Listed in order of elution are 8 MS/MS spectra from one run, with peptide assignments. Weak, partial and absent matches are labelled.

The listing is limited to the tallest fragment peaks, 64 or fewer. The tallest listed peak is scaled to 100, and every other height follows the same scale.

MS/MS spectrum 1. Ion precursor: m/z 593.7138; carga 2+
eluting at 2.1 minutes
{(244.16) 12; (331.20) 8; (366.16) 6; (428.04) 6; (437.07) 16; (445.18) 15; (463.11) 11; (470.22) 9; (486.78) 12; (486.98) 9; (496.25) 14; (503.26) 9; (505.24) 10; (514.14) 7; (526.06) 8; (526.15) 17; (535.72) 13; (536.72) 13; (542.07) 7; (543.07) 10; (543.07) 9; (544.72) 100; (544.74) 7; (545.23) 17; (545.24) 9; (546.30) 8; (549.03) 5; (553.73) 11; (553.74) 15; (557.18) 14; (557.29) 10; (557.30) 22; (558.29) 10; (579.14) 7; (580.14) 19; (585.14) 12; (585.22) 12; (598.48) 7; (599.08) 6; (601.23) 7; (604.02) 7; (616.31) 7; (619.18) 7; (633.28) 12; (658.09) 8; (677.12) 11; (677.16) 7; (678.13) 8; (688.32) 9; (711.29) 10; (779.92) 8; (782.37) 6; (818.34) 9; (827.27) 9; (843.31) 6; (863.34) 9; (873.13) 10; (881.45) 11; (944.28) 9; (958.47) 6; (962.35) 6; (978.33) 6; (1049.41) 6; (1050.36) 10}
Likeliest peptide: HAEPS[Phospho]SS[Phospho]PSK [tentative, 40%]; HAEPSS[Phospho]S[Phospho]PSK [doubtful, 25%]; HAEPS[Phospho]S[Phospho]SPSK [doubtful, 15%]
Same sequence; the site is what is uncertain.
Protein: USP6 N-terminal-like protein (USP6NL, Q92738)
Ions assigned, taking the likeliest candidate: y3 331.20; p-98^2 544.72; y5 585.22; y8 978.33

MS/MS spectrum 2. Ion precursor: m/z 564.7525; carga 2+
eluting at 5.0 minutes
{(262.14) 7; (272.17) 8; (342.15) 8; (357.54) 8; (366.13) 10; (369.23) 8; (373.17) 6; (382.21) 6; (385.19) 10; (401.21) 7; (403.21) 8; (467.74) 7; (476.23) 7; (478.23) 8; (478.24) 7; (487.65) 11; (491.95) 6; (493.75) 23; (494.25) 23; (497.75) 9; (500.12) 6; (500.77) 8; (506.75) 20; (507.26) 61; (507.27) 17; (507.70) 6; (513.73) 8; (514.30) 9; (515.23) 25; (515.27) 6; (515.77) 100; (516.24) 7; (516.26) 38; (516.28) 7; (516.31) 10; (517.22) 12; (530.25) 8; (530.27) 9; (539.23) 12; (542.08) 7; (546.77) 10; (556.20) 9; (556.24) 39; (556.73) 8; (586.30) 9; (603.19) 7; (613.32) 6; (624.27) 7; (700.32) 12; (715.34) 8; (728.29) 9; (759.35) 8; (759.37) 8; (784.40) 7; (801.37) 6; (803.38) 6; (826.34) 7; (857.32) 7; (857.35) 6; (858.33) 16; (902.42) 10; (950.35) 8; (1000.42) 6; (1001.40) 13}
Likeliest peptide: KTTS[Phospho]TEEPR [leaning, 65%]; KTTST[Phospho]EEPR [doubtful, 20%]; KTT[Phospho]STEEPR [doubtful, 10%]
Same sequence; the site is what is uncertain.
Protein: Intermembrane lipid transfer protein VPS13D (VPS13D, Q5THJ4)
Ions assigned, taking the likeliest candidate: y2 272.17; y3 401.21; p-98^2 515.77; y4 530.25; p-17^2 556.24; y6-98 700.32; b6 728.29; b7-98 759.35; y7-98 801.37; b7 857.32; y8-98 902.42

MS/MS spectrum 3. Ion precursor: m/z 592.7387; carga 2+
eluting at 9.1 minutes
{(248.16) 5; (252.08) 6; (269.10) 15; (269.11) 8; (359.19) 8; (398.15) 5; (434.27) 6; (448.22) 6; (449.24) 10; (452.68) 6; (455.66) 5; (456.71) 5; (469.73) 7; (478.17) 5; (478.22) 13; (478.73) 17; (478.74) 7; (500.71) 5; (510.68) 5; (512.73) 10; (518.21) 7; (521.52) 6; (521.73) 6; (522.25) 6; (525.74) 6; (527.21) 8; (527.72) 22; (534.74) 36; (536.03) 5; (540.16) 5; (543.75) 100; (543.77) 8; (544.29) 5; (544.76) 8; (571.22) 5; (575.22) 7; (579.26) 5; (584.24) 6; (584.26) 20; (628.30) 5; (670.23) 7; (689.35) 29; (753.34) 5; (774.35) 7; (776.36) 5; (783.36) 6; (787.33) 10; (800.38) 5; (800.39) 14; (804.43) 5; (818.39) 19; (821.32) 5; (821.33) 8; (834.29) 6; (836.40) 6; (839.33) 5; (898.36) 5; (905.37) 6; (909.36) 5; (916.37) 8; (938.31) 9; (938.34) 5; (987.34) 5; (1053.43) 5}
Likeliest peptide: MHEATS[Phospho]AETK [tentative, 45%]; MHEAT[Phospho]SAETK [doubtful, 35%]; MHEATSAET[Phospho]K [doubtful, 5%]
Same sequence; the site is what is uncertain.
Protein: Ubiquitin carboxyl-terminal hydrolase 28 (USP28, Q96RU2)
Ions assigned, taking the likeliest candidate: y2 248.16; b2 269.10; y3-18 359.19; b3 398.15; y9-98^2 478.22; b9-18^2 510.68; y9-18^2 518.21; y9^2 527.21; p-98^2 543.75; y7-98 689.35; y7 787.33; y8-98 818.39; b8-98 839.33; y8-18 898.36; y8 916.37; y9 1053.43

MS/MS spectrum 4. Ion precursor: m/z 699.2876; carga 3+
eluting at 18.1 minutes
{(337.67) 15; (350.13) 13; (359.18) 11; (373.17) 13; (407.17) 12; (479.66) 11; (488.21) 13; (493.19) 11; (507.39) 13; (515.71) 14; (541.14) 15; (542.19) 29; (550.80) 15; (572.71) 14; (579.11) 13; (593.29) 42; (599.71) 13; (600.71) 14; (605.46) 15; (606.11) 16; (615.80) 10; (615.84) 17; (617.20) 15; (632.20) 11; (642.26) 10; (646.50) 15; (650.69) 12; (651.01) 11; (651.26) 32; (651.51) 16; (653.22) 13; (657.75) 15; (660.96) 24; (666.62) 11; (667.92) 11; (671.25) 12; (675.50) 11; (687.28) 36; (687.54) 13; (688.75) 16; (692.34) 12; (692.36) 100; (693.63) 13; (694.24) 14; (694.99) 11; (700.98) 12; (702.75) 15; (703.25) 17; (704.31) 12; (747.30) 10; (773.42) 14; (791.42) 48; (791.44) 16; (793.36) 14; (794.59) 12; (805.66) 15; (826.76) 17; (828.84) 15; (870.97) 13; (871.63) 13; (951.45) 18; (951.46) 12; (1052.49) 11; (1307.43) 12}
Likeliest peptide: KEDDSSQS[Phospho]STC[Carbamidomethyl]VVDTTTR [doubtful, 25%]; KEDDSS[Phospho]QSSTC[Carbamidomethyl]VVDTTTR [doubtful, 25%]; KEDDS[Phospho]SQSSTC[Carbamidomethyl]VVDTTTR [doubtful, 20%]; KEDDSSQSS[Phospho]TC[Carbamidomethyl]VVDTTTR [doubtful, 20%]
Same sequence; the site is what is uncertain.
Protein: Transmembrane protein 201 (TMEM201, Q5SNT2)
Ions assigned, taking the likeliest candidate: y6-18^2 337.67; b3 373.17; y5 593.29; b11^2 653.22; p-98^3 666.62; y6 692.36; b12-17^2 694.24; b12^2 702.75; b12^2 iso1 703.25; y7-18 773.42; y7 791.42; y8 951.46; y9 1052.49

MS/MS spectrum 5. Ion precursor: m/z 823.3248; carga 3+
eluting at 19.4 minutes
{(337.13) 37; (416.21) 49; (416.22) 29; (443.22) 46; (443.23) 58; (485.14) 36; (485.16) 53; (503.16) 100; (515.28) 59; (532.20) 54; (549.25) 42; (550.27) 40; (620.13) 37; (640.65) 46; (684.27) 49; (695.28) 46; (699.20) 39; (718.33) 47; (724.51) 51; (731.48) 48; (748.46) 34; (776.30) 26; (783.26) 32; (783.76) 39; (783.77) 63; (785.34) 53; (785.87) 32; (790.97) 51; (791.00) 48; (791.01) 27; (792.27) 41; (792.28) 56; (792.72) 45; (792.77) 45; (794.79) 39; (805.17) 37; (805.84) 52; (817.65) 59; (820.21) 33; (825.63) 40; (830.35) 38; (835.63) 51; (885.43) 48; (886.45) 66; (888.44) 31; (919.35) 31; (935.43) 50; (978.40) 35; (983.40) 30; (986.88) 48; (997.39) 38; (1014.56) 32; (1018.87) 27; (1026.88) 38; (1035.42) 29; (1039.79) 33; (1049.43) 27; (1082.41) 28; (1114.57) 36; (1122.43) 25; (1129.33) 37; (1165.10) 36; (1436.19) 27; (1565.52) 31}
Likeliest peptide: EEDEPEERS[Phospho]GDETPGSEVPGDK [doubtful, 35%]; EEDEPEERSGDET[Phospho]PGSEVPGDK [doubtful, 25%]
Same sequence; the site is what is uncertain.
Ions assigned, taking the likeliest candidate: y4 416.21; y9^2 443.22; b4-18 485.14; b4 503.16; y5 515.28; y11-18^2 549.25; b13-18^2 783.26; b13-17^2 783.76; b13^2 792.28; y15^2 805.84; p-17^3 817.65; y9 885.43; y18^2 983.40; b18^2 1026.88; b13-18 1565.52

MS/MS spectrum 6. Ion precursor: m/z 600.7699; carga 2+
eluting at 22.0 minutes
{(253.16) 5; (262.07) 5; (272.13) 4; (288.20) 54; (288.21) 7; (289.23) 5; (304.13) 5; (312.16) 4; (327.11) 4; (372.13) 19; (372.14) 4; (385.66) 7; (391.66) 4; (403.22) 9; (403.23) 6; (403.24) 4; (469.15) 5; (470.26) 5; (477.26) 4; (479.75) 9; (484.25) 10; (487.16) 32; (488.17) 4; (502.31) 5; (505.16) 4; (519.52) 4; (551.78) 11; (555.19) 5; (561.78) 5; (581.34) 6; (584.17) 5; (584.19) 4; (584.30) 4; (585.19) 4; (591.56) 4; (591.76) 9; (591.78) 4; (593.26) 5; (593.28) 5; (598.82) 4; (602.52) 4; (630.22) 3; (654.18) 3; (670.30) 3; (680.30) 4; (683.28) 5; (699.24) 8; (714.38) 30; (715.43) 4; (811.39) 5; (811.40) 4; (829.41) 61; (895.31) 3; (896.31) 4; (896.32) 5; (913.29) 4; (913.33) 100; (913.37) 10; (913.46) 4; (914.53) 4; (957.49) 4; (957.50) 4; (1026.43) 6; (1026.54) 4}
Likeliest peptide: Y[Phospho]KDDPVDLR [confident, 99%]
Mass error: +2.4 ppm
Protein: Thyroid hormone receptor-associated protein 3 (THRAP3, Q9Y2W1)
Residues whose order the peaks leave open: D4-P5
Ions assigned: y2 288.20; b2 372.13; y3 403.23; b3-18 469.15; y8-18^2 470.26; b3 487.16; y4 502.31; p-98^2 551.78; y5-18 581.34; b4-18 584.17; p-18^2 591.76; b5 699.24; y6 714.38; y7-18 811.40; y7 829.41; b7-18 895.31; b7-17 896.31; b7 913.33; y8 957.50; b8 1026.43

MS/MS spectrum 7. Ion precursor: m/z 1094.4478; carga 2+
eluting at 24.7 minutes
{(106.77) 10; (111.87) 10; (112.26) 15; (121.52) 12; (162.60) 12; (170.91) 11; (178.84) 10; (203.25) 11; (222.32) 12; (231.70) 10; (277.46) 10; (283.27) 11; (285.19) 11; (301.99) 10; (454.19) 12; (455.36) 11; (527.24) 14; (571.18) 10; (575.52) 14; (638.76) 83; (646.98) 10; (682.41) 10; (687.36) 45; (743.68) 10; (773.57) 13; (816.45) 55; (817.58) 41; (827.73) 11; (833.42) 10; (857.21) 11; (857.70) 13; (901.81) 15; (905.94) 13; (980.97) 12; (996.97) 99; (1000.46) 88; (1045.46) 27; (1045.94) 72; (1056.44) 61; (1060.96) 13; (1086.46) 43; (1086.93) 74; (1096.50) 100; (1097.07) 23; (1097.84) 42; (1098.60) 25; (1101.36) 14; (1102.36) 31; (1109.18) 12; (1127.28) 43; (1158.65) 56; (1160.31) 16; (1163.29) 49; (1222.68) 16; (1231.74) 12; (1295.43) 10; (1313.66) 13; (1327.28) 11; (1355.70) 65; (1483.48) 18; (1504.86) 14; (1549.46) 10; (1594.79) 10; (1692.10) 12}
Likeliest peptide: T[Phospho]EC[Carbamidomethyl]C[Carbamidomethyl]SDAGDSPLKPVSC[Carbamidomethyl]PK [tentative, 60%]
Ions assigned: y6 687.36; p-98^2 1045.46; b10 1163.29; y13 1355.70

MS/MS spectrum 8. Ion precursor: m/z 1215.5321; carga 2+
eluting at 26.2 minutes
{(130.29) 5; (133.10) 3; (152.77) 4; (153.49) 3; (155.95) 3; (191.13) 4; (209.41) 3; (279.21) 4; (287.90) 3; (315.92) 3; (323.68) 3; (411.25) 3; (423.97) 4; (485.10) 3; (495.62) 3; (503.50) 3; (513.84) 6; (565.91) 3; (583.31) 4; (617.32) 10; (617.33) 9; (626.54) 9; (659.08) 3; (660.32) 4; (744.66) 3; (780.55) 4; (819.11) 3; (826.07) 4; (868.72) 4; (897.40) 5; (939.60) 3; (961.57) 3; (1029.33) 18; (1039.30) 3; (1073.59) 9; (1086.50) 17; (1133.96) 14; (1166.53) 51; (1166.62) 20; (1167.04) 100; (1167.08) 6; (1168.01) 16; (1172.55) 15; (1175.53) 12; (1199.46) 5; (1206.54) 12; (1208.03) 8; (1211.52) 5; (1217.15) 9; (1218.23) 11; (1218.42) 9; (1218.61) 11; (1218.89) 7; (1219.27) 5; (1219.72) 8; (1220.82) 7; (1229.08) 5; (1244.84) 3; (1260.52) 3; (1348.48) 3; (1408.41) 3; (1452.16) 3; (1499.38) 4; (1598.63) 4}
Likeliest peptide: MEEESQS[Phospho]QGRDLTLEENQVK [doubtful, 35%]; MEEES[Phospho]QSQGRDLTLEENQVK [doubtful, 15%]; MEEESQSQGRDLT[Phospho]LEENQVK [doubtful, 5%]
Same sequence; the site is what is uncertain.
Ions assigned, taking the likeliest candidate: y5 617.33; b8 1029.33; y9 1073.59; b19-17^2 1133.96; p-98^2 1166.53; p-98^2 iso1 1167.04; p-18^2 1206.54

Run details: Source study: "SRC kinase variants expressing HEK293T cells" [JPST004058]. The sample was prepared from Homo sapiens. Experimental condition: strain: HEK293T; material: cell lysate; extract: TiO2 phosphopeptide enrichment. Proteins were subjected to digestion with trypsin.